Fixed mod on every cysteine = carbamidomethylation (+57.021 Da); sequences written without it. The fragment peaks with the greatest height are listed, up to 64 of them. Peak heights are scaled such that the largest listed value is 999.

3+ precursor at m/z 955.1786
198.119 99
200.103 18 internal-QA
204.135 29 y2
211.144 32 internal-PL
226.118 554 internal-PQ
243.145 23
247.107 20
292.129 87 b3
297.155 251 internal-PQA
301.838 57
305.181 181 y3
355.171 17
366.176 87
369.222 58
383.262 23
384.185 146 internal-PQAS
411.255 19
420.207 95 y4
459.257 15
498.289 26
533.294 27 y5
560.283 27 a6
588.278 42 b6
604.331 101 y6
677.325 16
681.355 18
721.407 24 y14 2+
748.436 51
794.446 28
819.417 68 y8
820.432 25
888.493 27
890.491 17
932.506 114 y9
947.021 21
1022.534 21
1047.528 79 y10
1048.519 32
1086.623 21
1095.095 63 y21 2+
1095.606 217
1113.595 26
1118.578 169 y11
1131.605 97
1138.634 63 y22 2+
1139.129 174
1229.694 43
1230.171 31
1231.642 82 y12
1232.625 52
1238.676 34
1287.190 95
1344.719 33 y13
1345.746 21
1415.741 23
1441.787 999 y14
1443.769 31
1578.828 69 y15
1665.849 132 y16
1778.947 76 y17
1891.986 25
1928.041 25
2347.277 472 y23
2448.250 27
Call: SGFPQASPSLILSHPLIADLSQALDTGK
Match probability: 0.99
PTMs: none
Precursor error: +0.4 ppm
Intensity explained: 71%
Backbone bonds with an ion: 19 of 27
Residues whose order the peaks leave open: S1-F3, P4-Q5, P8-I11, S21-Q22, G27-K28

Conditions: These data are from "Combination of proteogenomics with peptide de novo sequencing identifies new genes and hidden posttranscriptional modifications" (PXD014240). The origin of the sample is Sordaria macrospora. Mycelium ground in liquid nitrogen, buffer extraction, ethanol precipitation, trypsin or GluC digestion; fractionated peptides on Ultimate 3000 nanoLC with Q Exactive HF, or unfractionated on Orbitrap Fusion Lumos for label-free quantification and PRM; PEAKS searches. The sample: strain: R19027 (wild type); genotype: wild type; genome: PRJNA391581; material: mycelium; time: 7 days; medium: BMM liquid medium; method: trypsin digestion, pH 8. The digest was prepared with trypsin.